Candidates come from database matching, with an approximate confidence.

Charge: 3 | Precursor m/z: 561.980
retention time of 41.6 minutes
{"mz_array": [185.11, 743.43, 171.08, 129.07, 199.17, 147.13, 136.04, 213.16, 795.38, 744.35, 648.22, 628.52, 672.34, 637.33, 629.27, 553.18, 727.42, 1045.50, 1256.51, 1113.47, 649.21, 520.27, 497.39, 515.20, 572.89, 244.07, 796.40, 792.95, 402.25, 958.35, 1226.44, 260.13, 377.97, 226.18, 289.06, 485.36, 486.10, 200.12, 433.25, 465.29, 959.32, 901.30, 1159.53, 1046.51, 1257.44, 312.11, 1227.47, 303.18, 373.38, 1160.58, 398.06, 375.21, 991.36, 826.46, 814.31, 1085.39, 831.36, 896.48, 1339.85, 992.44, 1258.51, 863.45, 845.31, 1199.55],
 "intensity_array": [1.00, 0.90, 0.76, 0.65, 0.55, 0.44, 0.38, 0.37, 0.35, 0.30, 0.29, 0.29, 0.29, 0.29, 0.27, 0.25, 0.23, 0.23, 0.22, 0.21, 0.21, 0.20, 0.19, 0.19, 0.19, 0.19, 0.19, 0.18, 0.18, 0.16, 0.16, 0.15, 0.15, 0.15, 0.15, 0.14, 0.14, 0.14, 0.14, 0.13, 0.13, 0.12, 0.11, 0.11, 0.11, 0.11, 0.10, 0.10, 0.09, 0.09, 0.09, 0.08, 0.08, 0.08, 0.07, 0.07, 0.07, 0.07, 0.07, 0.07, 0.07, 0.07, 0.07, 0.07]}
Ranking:
1. VVLVEDAGRNEELIK - 99%
Modifications: none
Formula: C73H126N20O25
Explained intensity: 39%
Observed mass: 1682.918 Da
Fragment matches: [(129.07, "y1-H2O"), (147.13, "y1"), (171.08, "a2"), (199.17, "b2"), (260.13, "y2"), (312.11, "b3"), (373.38, "y3 or y6++"), (485.36, "y4-NH3"), (515.20, "y9++"), (572.89, "y10++"), (628.52, "y11-H2O++"), (637.33, "y11++ or b6-H2O"), (727.42, "y6-H2O"), (743.43, "y13++"), (792.95, "y14++"), (958.35, "y8")]

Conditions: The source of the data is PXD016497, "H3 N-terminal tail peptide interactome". Sample from Xenopus laevis. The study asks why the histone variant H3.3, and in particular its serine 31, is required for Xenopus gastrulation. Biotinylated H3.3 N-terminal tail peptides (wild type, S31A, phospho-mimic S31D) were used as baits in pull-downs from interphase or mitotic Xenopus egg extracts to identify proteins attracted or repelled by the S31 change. Conditions of this sample: material: egg extract; extract: biotinylated H3.3 N-terminal tail peptide pull-down, streptavidin beads. Cleavage enzyme: trypsin. Fragmentation by HCD; spectra measured on Orbitrap Fusion. Fragment m/z values are accurate only to about 0.5.